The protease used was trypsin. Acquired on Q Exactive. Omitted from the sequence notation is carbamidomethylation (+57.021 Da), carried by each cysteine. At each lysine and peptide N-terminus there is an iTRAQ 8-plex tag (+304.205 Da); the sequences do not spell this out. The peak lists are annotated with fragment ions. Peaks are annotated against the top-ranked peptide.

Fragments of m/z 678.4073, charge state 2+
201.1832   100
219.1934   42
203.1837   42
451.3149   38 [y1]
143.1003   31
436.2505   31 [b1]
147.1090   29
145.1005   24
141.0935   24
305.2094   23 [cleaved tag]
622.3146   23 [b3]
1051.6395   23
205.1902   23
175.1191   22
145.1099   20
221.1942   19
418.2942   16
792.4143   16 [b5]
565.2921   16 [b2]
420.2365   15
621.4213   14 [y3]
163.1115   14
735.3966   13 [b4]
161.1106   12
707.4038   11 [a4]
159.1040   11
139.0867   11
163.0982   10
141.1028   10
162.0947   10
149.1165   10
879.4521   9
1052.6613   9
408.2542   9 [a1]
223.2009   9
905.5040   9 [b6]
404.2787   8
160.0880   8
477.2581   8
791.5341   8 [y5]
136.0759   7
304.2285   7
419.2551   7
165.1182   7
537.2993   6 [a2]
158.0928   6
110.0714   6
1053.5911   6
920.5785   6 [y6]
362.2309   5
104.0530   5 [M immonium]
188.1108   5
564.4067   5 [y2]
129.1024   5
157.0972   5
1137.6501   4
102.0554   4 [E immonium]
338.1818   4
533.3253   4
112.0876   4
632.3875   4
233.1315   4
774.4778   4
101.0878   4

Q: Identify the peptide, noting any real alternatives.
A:
1. MEGIGLK: secure, 99%

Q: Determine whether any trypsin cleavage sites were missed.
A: Zero.

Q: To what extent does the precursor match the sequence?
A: A theoretical m/z of 678.4125 puts the error at -7.6 ppm.

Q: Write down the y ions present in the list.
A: y1, y2, y3, y5 and y6.

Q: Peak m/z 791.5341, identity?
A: Peak at m/z 791.5341, assigned y5: the last 5 residues (GIGLK), charge 1+.